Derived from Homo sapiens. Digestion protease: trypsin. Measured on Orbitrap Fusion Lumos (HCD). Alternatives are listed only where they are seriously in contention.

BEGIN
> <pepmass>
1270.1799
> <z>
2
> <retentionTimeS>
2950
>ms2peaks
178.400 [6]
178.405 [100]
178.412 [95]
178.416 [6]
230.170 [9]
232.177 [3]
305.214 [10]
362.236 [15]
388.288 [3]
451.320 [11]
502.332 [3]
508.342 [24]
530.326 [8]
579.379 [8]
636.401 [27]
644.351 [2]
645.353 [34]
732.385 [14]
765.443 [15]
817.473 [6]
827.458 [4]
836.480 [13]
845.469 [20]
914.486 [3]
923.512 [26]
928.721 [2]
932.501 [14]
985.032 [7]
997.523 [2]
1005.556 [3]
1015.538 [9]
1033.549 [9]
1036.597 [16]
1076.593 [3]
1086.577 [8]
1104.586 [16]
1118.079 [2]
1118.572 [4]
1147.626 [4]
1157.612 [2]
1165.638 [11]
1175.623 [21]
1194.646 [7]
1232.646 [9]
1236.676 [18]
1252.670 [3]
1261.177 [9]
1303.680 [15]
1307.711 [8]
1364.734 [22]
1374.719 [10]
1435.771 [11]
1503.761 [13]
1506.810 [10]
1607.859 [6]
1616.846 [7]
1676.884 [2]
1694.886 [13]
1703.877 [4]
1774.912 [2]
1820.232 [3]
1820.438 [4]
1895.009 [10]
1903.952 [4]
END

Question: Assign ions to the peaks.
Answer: y1 +K(+304.21) = 451.320; y2 +G = 508.342; y3 +A = 579.379; y4 +G = 636.401; y5 +E = 765.443; y6 +A = 836.480; y7 +S = 923.512; y8 +L = 1036.597; y9 +E = 1165.638; y10 +A = 1236.676; y11 +A = 1307.711; y12 +G = 1364.734; y13 +A = 1435.771; y14 +A = 1506.810; y15 +T = 1607.859; y16 +S = 1694.886; y18 +SL = 1895.009; b1 +(+304.21)-G = 362.236; b3 +PA = 530.326; b4 +D = 645.353; b5 +S = 732.385; b6 +L = 845.469; b7 +S = 932.501; b8 +T = 1033.549; b9 +A = 1104.586; b10 +A = 1175.623; b11 +G = 1232.646; b12 +A = 1303.680; b13 +A = 1374.719; b14 +E = 1503.761; b15 +L = 1616.846; b16 +S = 1703.877; b17 +A = 1774.912; b18 +E = 1903.952; y9-H2O = 1147.626; y16-H2O = 1676.884; b6-H2O = 827.458; b7-H2O = 914.486; b8-H2O = 1015.538; b9-H2O = 1086.577; b10-H2O = 1157.612; a3 = 502.332; a6 = 817.473; a8 = 1005.556; a9 = 1076.593; prec-H2O++ = 1261.177; intact tag = 305.214

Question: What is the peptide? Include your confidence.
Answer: (+304.21)-GPADSLSTAAGAAELSAEGAGK(+304.21)
Confidence: secure, 99%

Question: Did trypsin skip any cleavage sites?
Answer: No site was missed.